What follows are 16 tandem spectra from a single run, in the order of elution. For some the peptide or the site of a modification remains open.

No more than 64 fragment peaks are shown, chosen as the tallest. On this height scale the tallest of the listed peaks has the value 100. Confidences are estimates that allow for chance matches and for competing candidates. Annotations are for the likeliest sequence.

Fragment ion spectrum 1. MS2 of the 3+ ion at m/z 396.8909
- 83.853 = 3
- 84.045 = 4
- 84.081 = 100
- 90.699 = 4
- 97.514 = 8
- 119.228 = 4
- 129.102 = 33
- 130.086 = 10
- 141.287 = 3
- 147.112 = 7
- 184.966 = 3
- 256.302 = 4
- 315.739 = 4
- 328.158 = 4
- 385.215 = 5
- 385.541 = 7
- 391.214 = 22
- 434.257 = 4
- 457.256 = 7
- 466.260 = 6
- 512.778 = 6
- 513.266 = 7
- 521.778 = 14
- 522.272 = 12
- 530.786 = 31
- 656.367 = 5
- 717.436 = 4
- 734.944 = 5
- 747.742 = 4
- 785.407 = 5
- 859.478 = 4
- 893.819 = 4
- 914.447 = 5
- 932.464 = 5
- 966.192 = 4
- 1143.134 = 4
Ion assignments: 84.045 (E-H2O immonium) | 84.081 (K-NH3 immonium) | 129.102 (b2(2+)) | 130.086 (y1-NH3) | 147.112 (y1) | 391.214 (p-NH3(3+)) | 512.778 (b10-H2O(2+)) | 513.266 (b10-NH3(2+)) | 521.778 (b10(2+)) | 522.272 (y10-NH3(2+)) | 530.786 (y10(2+)) | 914.447 (y9-H2O) | 932.464 (y9)
Best candidate: KKADGTEVNVK (weak, 55%)

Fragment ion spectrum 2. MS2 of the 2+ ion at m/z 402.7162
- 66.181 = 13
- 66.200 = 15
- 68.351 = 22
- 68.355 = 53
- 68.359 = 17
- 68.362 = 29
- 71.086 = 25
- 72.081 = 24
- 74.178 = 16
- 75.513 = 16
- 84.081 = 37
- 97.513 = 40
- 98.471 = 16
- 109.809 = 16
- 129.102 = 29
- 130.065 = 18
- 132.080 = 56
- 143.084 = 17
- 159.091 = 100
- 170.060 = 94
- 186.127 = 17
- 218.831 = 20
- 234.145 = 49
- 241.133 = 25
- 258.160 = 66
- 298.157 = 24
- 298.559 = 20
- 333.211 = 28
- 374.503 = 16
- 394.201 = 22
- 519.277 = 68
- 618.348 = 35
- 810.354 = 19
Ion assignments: 72.081 (V immonium) | 84.081 (K-NH3 immonium) | 129.102 (y1-H2O) | 159.091 (W immonium) | 234.145 (y2) | 258.160 (a2) | 333.211 (y3) | 394.201 (p-NH3(2+)) | 519.277 (y5) | 618.348 (y6)
Best candidate: WVGEVSK (moderate, 80%)

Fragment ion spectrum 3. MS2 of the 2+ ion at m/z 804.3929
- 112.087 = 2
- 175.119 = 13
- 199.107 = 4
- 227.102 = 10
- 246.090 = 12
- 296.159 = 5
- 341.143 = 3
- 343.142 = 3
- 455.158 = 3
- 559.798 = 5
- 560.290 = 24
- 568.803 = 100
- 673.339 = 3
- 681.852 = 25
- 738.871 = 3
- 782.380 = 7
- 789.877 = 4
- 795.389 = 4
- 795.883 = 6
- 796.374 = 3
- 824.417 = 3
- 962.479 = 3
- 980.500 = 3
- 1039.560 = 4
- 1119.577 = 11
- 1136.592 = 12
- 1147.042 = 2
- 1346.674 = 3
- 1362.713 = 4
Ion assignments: 112.087 (R-NH3 immonium) | 175.119 (y1) | 199.107 (int. PT) | 227.102 (int. PE) | 246.090 (b2) | 296.159 (int. PPT) | 341.143 (int. NPE) | 343.142 (b3) | 455.158 (b4-NH3) | 559.798 (y10-H2O(2+)) | 560.290 (y10-NH3(2+)) | 568.803 (y10(2+)) | 673.339 (y12-NH3(2+)) | 681.852 (y12(2+)) | 738.871 (y13(2+)) | 795.389 (p-H2O(2+)) | 795.883 (p-NH3(2+)) | 824.417 (y7-NH3) | 1119.577 (y10-NH3) | 1136.592 (y10)
Best candidate: MNPEPPTPGMPQRR (strong, 90%)
Precursor error: +0.3 ppm
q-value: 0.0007

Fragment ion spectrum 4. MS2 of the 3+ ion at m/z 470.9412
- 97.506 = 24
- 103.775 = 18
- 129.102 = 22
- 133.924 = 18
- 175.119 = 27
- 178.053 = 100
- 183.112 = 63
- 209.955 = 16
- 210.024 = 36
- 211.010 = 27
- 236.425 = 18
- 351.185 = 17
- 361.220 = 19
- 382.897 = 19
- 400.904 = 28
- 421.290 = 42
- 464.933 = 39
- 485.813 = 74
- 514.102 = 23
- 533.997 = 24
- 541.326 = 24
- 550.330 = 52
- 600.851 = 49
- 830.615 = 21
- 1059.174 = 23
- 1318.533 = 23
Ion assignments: 175.119 (y1) | 183.112 (a2) | 400.904 (y10(3+)) | 421.290 (y7(2+)) | 464.933 (p-H2O(3+)) | 485.813 (y8(2+)) | 541.326 (y9-H2O(2+)) | 550.330 (y9(2+)) | 600.851 (y10(2+))
Best candidate: (-17.03)-QVTEEKLVAVRR (strong, 90%)
Precursor error: +1.9 ppm
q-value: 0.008

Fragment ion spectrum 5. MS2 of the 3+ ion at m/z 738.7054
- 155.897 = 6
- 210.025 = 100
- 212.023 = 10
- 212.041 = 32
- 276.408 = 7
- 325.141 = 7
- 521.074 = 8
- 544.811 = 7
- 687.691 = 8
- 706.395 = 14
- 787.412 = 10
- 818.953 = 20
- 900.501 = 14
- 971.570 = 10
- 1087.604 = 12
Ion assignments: none made
Best candidate: no confident match

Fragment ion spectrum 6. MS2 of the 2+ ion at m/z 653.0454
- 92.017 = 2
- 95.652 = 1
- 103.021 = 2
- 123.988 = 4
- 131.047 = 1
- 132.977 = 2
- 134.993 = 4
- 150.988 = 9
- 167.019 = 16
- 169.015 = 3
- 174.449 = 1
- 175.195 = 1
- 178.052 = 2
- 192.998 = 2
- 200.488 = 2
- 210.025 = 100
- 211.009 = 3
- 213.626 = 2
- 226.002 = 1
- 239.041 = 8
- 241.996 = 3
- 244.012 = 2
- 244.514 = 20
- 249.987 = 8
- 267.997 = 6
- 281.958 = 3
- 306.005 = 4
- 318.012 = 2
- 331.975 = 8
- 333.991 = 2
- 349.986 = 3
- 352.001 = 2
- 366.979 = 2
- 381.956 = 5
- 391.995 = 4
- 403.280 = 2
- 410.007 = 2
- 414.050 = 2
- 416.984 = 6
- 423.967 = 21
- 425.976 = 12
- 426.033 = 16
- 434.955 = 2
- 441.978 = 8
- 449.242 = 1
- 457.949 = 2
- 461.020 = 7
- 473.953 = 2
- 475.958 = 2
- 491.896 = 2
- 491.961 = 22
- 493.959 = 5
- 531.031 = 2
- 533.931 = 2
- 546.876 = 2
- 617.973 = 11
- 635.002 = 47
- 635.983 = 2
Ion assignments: none made
Best candidate: not identified

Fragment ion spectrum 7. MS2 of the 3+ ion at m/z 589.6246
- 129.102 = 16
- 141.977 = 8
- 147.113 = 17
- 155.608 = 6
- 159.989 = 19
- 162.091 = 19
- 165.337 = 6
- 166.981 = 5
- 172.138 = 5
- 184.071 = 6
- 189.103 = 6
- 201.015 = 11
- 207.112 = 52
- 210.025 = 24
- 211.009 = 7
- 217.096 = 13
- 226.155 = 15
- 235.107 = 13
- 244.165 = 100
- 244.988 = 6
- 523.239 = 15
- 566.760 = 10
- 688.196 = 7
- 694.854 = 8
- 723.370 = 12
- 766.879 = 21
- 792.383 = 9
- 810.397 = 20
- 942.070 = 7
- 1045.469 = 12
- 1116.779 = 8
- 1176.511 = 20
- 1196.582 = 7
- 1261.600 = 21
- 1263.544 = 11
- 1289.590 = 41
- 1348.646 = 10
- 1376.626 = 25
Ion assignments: 129.102 (y1-H2O) | 147.113 (y1) | 207.112 (a2) | 217.096 (b2-H2O) | 226.155 (y2-H2O) | 235.107 (b2) | 244.165 (y2) | 694.854 (y12(2+)) | 723.370 (y13(2+)) | 766.879 (y14(2+)) | 810.397 (y15(2+))
Best candidate: FSSGGEAMREVQMIPK (weak, 45%) or FSSGGEAMREVQMLPK (weak, 45%)
The sequence fits with Ile and with Leu.

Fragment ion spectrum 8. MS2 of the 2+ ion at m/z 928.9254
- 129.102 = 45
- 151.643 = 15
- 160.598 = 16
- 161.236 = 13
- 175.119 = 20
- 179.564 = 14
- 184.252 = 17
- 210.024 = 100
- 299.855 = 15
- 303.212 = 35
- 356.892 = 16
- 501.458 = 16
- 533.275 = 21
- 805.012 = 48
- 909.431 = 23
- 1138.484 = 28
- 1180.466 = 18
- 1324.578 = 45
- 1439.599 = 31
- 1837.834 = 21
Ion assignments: 175.119 (y1) | 303.212 (y2) | 533.275 (b5) | 909.431 (y7) | 1138.484 (y9) | 1324.578 (y10) | 1439.599 (b12)
Best candidate: AAFKDWNDLMSC(+57.02)DKR (strong, 90%)
Precursor error: +0.9 ppm
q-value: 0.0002

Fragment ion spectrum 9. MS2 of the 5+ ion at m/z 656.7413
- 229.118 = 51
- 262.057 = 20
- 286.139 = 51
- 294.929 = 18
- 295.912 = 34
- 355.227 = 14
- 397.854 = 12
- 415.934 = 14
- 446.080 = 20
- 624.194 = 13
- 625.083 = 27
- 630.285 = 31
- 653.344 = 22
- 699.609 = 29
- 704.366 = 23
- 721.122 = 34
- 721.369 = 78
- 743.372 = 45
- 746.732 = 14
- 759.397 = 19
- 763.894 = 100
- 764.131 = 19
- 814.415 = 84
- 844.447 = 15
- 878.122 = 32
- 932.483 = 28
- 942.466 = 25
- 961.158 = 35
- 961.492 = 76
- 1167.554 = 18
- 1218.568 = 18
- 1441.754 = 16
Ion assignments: 229.118 (b2) | 286.139 (b3) | 630.285 (y4) | 653.344 (p-NH3(5+)) | 743.372 (y5) | 759.397 (y12-H2O(2+)) | 814.415 (y6) | 942.466 (y7) | 961.158 (y23(3+)) | 961.492 (y23(3+)+i)
Best candidate: DLGLSYTRPLQENEKKQLSHQALYYER (strong, 90%)
Precursor error: +0.5 ppm
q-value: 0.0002

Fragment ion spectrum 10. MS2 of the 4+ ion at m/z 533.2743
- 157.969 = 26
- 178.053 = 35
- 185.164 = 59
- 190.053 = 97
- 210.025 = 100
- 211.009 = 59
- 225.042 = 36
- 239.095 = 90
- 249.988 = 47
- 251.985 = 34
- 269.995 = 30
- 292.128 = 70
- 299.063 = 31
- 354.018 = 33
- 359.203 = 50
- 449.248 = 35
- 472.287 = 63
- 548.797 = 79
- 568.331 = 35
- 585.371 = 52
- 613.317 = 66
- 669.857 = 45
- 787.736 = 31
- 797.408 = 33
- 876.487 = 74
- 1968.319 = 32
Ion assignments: 185.164 (a2) | 548.797 (y9(2+)) | 568.331 (y4) | 613.317 (y10(2+)) | 669.857 (y11(2+)) | 797.408 (y6)
Best candidate: VLFC(+57.02)SGQIESIVNDHRQK (strong, 90%)
Precursor error: -0.3 ppm
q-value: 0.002

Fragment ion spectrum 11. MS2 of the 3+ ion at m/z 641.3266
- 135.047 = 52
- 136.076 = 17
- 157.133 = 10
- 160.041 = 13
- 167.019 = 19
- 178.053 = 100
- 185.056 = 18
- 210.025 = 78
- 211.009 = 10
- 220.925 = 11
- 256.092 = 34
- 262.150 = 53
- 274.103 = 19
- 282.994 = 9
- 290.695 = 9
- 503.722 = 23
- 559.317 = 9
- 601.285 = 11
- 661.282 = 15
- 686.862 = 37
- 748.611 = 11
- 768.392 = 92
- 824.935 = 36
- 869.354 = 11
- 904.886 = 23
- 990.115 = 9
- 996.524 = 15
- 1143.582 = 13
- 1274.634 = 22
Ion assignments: 136.076 (Y immonium) | 185.056 (b2-H2O) | 256.092 (b3-H2O) | 262.150 (y2) | 274.103 (b3) | 686.862 (y12(2+)) | 768.392 (y13(2+)) | 824.935 (y14(2+))
Best candidate: DSALYNAVLAREELDSR (strong, 90%)
Precursor error: +2.0 ppm
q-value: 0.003

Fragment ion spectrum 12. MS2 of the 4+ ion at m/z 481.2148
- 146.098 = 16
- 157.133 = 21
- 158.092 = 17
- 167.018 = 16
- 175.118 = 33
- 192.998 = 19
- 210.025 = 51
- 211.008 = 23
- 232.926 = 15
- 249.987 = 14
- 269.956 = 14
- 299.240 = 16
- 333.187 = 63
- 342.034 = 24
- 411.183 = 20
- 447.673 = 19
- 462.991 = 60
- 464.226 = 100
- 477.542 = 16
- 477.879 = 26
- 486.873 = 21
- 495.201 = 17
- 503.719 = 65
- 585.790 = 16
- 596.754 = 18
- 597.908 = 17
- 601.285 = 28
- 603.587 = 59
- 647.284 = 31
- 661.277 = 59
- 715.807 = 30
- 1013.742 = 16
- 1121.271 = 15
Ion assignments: none made
Best candidate: unassigned

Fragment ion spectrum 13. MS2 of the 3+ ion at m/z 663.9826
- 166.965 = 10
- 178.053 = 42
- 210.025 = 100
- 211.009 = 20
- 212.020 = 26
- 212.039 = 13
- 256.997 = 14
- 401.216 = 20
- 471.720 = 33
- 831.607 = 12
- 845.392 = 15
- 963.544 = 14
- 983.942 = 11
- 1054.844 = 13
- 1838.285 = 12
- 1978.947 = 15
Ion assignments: 401.216 (y3) | 471.720 (y8(2+)) | 845.392 (y7)
Best candidate: VIPEMYTDVPPMTDPER (weak, 60%)

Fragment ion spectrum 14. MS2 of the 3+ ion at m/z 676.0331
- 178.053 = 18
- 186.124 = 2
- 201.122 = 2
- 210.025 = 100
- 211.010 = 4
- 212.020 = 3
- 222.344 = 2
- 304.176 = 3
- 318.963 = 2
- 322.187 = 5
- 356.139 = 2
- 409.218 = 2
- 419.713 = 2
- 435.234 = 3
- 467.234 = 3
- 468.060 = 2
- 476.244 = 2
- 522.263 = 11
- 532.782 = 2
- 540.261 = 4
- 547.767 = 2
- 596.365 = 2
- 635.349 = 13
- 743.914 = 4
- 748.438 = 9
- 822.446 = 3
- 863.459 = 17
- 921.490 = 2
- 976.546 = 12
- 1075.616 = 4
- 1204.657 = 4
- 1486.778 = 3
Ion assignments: 304.176 (b3-H2O) | 322.187 (b3) | 356.139 (int. HSM) | 409.218 (b4) | 435.234 (y3) | 467.234 (b9-H2O(2+)) | 476.244 (b9(2+)) | 522.263 (y4) | 540.261 (b5) | 635.349 (y5) | 743.914 (y13(2+)) | 748.438 (y6) | 863.459 (y7) | 921.490 (y16(2+)) | 976.546 (y8) | 1075.616 (y9) | 1204.657 (y10)
Best candidate: ALHSMPGKEVLDLISPRY (very strong, 99%)
Precursor error: +2.8 ppm
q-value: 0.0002

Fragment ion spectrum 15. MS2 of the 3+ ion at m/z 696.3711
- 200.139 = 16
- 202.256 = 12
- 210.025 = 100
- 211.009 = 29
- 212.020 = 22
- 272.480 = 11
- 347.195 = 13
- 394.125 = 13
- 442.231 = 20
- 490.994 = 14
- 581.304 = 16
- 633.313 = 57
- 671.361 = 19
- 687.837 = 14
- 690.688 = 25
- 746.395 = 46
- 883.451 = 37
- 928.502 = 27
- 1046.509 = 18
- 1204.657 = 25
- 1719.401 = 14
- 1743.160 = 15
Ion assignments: 442.231 (y7(2+)) | 633.313 (y5) | 671.361 (b11(2+)) | 690.688 (p-NH3(3+)) | 746.395 (y6) | 883.451 (y7) | 928.502 (b8) | 1046.509 (y8) | 1204.657 (b10)
Best candidate: RLVLC(+57.02)TGQLYHILNAC(+57.02)R (strong, 90%)
Precursor error: -0.6 ppm
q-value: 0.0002

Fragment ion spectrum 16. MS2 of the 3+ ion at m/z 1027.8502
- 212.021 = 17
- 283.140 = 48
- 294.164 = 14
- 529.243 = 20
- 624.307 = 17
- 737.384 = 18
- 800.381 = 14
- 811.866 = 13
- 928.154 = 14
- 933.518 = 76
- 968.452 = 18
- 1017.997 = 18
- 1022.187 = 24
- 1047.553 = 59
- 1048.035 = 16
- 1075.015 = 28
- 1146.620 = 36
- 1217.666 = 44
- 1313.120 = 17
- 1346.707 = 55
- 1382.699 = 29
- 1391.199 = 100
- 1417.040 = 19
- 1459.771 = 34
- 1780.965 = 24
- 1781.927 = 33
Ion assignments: none made
Best candidate: unidentified

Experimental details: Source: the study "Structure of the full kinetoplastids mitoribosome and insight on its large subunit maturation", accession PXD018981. Species listed for the study: Leishmania tarentolae and Trypanosoma cruzi cruzi. The enzyme used for digestion was trypsin. MS instrument: Q Exactive.